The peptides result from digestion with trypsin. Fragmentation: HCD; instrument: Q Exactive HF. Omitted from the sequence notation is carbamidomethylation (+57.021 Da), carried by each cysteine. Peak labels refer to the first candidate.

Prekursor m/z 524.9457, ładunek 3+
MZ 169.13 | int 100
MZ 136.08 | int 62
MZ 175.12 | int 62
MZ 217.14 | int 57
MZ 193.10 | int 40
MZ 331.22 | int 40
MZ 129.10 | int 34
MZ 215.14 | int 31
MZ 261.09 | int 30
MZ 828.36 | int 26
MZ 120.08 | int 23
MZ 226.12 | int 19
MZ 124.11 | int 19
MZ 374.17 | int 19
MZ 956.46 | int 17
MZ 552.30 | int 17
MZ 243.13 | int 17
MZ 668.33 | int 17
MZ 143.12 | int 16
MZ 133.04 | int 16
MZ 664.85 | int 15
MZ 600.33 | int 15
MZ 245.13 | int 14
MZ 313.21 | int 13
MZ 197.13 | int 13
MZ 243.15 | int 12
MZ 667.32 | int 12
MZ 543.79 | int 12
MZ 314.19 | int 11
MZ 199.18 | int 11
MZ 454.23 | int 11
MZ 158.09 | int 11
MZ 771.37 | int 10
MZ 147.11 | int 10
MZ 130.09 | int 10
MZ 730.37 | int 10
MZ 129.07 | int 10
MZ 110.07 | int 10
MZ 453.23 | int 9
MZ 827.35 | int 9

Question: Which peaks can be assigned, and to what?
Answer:
ion	m/z
y1	175.12
a2	217.14
y2	331.22
b3	374.17
y8-17	956.46
y11^2	664.85
y10^2	600.33
b2	245.13
y2-18	313.21
y9^2	543.79
y2-17	314.19
y1-17	158.09
y6-17	771.37
y12^2	730.37

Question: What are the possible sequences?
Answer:
* IMELLGQNEVDRR - secure